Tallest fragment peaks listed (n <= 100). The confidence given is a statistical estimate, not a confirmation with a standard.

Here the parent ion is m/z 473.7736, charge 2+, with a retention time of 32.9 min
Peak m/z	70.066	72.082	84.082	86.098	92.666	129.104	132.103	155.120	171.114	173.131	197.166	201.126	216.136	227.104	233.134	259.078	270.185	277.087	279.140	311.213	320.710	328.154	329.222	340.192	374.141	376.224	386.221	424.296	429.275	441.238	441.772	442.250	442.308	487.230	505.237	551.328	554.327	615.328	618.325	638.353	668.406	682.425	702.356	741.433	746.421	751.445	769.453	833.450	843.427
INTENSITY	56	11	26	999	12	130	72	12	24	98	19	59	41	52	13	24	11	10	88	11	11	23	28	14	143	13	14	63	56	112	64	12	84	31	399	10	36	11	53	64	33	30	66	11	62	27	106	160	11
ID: LSKLPEM[Oxidation]L
Certainty: near certain, 99%
Modified residues: oxidation on M7; Explained intensity: 85%; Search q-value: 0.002; Protein's organism: Schistosoma japonicum; Neutral mass: 945.533 Da; Residues the ladder does not order: none
Assigned peaks: imm(P) (70.066) | imm(K-NH3) (84.082) | imm(L/I) (86.098) | y1 (132.103) | a2 (173.131) | b2 (201.126) | int(SK) (216.136) | int(PE) (227.104) | int(EM[Oxidation]-H2O) (259.078) | b5++ (270.185) | int(EM[Oxidation]) (277.087) | y2 (279.140) | b3-H2O (311.213) | b3 (329.222) | int(LPE) (340.192) | int(PEM[Oxidation]) (374.141) | b4-H2O (424.296) | y4-CH4SO (441.238) | precursor-CH4SO++ (441.772) | b4 (442.308) | y4-H2O (487.230) | y4 (505.237) | y5-CH4SO (554.327) | y5 (618.325) | b6 (668.406) | y6-CH4SO (682.425) | y6 (746.421) | b7-CH4SO (751.445) | y7-CH4SO (769.453) | y7 (833.450)

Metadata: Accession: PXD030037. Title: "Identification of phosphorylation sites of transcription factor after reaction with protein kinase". Sample origin: Malus domestica. Sample conditions: extract: in-gel chymotrypsin digest. The peptides result from digestion with chymotrypsin. Data acquired on Q Exactive.